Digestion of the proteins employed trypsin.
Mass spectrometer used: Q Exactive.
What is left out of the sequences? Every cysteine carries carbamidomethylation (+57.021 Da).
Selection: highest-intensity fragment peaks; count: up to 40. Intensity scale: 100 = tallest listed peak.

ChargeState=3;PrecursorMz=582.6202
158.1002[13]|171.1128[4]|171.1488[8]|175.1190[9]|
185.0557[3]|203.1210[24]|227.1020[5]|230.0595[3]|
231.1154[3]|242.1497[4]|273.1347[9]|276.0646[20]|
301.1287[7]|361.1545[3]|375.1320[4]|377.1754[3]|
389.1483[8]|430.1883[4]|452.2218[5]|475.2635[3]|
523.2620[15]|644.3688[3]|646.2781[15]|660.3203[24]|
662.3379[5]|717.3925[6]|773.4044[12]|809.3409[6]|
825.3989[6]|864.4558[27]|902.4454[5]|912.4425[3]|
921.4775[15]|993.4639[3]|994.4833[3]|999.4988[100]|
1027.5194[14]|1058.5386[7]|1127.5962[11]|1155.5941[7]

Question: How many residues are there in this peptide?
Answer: It contains 14 residues.

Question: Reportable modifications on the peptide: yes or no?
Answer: Negative.

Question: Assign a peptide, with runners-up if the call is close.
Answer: MVCDIKPEIHANYR 0.99

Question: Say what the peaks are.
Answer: 175.1190 = y1, 452.2218 = y3, 523.2620 = y4, 660.3203 = y5, 773.4044 = y6, 902.4454 = y7, 999.4988 = y8, 1127.5962 = y9, 231.1154 = b2, 203.1210 = a2, 227.1020 = internal PE, 276.0646 = internal CD, 375.1320 = internal VCD, 389.1483 = internal CDI